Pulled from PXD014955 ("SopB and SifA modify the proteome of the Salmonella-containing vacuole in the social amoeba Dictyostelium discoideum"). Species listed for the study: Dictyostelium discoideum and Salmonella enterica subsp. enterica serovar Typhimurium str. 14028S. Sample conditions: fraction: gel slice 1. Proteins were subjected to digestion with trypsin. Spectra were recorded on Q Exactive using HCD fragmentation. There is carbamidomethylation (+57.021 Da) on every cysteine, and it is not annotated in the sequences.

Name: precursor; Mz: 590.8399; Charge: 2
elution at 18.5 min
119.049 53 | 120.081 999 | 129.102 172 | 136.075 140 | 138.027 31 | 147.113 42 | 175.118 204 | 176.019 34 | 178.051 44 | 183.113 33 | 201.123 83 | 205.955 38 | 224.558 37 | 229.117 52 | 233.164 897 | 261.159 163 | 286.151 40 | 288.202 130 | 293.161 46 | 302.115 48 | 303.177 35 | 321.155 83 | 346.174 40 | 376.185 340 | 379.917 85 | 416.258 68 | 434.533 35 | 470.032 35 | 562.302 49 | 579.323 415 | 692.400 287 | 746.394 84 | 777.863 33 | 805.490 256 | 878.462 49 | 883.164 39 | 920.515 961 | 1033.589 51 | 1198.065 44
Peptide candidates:
#1 FIDLIYLQR [confident, 99%]
Modified residues: none; Elemental formula: C57H89N13O14; Monoisotopic mass: 1179.6652 Da; Share of listed intensity explained: 80%; Backbone bonds with an ion: 8 of 8; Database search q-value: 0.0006; Protein match: Midasin (mdn1, Q869L3); Protein positions: 2069-2077; Protein's organism: Dictyostelium discoideum; Neutral mass: 1179.665 Da
Annotation:
120.081: imm(F)
920.515: y7
233.164: a2
579.323: y4
376.185: b3
692.400: y5
805.490: y6
175.118: y1
261.159: b2
136.075: imm(Y)
201.123: internal-ID-CO
416.258: y3
229.117: internal-ID
1033.589: y8
562.302: y4-NH3
286.151: y2-NH3
303.177: y2